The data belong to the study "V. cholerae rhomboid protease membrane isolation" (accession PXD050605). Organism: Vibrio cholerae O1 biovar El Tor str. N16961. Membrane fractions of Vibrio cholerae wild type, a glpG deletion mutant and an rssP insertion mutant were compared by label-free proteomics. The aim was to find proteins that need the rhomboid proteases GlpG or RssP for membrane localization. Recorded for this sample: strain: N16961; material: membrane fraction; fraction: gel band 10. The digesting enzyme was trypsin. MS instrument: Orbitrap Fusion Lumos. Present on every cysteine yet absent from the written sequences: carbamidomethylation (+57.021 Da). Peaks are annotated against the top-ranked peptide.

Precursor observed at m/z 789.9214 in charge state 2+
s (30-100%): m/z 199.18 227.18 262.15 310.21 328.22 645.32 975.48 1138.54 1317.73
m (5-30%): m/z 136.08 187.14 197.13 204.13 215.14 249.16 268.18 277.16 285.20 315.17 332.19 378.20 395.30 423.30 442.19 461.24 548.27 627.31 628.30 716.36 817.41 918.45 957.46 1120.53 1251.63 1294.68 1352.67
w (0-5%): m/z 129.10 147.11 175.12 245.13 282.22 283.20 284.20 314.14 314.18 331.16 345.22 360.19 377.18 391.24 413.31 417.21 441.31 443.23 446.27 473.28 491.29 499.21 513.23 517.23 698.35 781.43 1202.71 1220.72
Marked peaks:
645.32  y6
975.48  y10
310.21  b3-18
1138.54  y11
328.22  b3
227.18  b2
199.18  a2
716.36  y7
187.14  int LT-28
817.41  y8
215.14  int LT
918.45  y9
332.19  y3
442.19  int PSEQ
423.30  b4-18
136.08  immonium Y
957.46  y10-18
1251.63  y12
378.20  int TLY
627.31  y6-18
1120.53  y11-18
628.30  y6-17
204.13  y2
1352.67  y13
315.17  y3-17
249.16  int LY-28
461.24  y4
277.16  int LY
548.27  y5
197.13  int LT-18
491.29  int LTLY
314.18  y3-18
331.16  int GTTA
129.10  y1-18
360.19  int TLY-18
314.14  int PSE
413.31  a4
441.31  b4
443.23  y4-18
499.21  int PSEQG
147.11  y1
698.35  y7-18
Sequences that fit: {"LLTLYGTTAPSEQGK": "99%"}
Mods: none
Formula: C70H115N17O24
Theoretical neutral mass: 1577.8301 Da
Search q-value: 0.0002
Protein match: Outer membrane lipoprotein Slp, putative (VC_1987, Q9KQL1)
Protein's organism: Vibrio cholerae
Neutral mass: 1577.828 Da
Residues the ladder does not order: none
Likely interfering peptide: KRPFYQIVVADSR [z=2] - y1 175.12, y2 262.15, b2 285.20, y3 377.18, b10 1202.71, y11 1294.68, b11 1317.73